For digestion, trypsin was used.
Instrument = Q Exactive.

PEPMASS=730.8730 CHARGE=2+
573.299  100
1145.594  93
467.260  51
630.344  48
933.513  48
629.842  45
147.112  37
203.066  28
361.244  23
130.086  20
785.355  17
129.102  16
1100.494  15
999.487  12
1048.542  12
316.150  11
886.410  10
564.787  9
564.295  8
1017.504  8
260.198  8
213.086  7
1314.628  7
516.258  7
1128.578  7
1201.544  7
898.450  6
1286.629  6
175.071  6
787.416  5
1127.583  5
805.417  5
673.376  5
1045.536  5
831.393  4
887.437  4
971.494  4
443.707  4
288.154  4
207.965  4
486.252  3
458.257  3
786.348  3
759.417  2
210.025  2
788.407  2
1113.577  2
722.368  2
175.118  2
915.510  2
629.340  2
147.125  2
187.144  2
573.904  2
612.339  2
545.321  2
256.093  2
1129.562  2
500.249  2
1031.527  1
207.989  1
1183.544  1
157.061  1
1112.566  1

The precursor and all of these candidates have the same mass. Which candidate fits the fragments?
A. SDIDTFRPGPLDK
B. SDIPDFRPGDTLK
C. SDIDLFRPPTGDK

Answer: B
Matched b and y ions per candidate: 7 for A, 16 for B and 7 for C.

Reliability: firm, 99%
What each peak is: 573.299 (y10(2+)), 1145.594 (y10), 467.260 (y8(2+)), 630.344 (y6), 933.513 (y8), 629.842 (y11(2+)), 147.112 (y1), 203.066 (b2), 361.244 (y3), 130.086 (y1-17), 129.102 (y1-18), 1100.494 (b10), 1048.542 (y9), 316.150 (b3), 564.787 (y10-17(2+)), 564.295 (y10-18(2+)), 260.198 (y2), 213.086 (int PD), 1314.628 (b12), 516.258 (int PDFR), 1128.578 (y10-18 iso1), 1201.544 (b11), 1286.629 (a12), 175.071 (a2), 1127.583 (y10-18), 831.393 (b7), 288.154 (a3), 458.257 (y4-18), 915.510 (y8-18), 612.339 (y6-18), 1183.544 (b11-18)